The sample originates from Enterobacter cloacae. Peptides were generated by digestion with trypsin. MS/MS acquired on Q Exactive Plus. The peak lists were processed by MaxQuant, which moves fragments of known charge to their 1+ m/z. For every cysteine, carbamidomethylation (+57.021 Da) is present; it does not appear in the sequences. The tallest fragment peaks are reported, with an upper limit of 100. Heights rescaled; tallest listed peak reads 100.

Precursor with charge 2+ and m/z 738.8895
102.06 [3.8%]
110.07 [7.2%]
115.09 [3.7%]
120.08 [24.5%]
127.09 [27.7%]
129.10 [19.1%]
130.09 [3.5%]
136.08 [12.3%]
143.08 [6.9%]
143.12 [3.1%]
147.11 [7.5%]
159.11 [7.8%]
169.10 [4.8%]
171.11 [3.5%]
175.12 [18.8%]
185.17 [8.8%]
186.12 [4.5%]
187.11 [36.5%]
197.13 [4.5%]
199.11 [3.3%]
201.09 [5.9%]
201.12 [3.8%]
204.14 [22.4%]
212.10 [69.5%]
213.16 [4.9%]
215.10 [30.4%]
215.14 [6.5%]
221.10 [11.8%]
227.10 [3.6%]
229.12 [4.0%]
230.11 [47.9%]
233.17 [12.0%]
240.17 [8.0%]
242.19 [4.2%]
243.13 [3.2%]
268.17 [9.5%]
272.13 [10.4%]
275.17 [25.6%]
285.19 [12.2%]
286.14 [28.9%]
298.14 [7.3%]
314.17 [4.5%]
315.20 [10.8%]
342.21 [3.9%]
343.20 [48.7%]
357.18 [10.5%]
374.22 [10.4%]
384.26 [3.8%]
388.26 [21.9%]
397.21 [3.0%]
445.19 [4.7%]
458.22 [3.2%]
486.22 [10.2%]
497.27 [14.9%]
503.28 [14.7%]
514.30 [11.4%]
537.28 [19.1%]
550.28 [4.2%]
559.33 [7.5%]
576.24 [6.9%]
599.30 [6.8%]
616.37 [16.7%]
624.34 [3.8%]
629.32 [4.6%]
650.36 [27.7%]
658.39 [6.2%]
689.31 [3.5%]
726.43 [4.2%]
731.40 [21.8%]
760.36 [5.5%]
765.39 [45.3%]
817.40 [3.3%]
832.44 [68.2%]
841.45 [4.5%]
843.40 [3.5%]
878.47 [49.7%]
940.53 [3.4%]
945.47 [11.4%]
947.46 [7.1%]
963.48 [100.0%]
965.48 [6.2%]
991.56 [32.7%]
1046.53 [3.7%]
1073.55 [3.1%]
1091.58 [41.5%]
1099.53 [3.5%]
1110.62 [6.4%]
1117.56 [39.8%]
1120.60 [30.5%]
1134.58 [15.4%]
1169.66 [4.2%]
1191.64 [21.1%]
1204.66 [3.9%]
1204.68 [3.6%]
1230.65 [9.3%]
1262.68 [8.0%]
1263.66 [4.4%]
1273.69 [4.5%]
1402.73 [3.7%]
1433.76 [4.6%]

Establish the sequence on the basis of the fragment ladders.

Precursor: m/z 738.8895; charge: 2+; neutral mass: 1475.764 Da.

y ladder from the C-terminus, baseline water + proton = 19.018:
y1 175.12: +156.10 = R
y3 374.22: +199.10 = a gap that fits A + Q (order open)
y4 537.28: +163.06 = Y
y5 650.36: +113.08 = L/I
y6 765.39: +115.03 = D
y7 878.47: +113.08 = L/I
y8 991.56: +113.09 = L/I
y9 1120.60: +129.04 = E
y10 1191.64: +71.04 = A
y11 1262.68: +71.04 = A
From the final y ion to the full peptide (MH+): 214.09 = a gap that fits D + V (order open)

Beginning at a proton (1.007), read the b ions from the N-terminus:
b2 215.10: +214.09 = a gap that fits D + V (order open)
b3 286.14: +71.04 = A
b4 357.18: +71.04 = A
b5 486.22: +129.04 = E

Putting the steps together: [gap 214.09]AAELLDLY[gap 199.10]R. This is not a full sequence. Mass does not tell L from I, so L stands for either.

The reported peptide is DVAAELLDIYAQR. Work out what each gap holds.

- DV: calculated 214.095, observed 214.09
- AQ: calculated 199.096, observed 199.10
Total: 1475.762 Da calculated, 1475.764 Da from the precursor.

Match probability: 99%
Explained peaks: [(102.06, "imm(E)"), (136.08, "imm(Y)"), (175.12, "y1+"), (187.11, "a2+"), (215.10, "b2+"), (272.13, "int. AAE"), (286.14, "b3+"), (314.17, "int. AEL"), (357.18, "b4+"), (374.22, "y3+"), (458.22, "a5+"), (486.22, "b5+"), (537.28, "y4+"), (650.36, "y5+"), (765.39, "y6+"), (878.47, "y7+"), (991.56, "y8+"), (1120.60, "y9+"), (1191.64, "y10+"), (1262.68, "y11+")]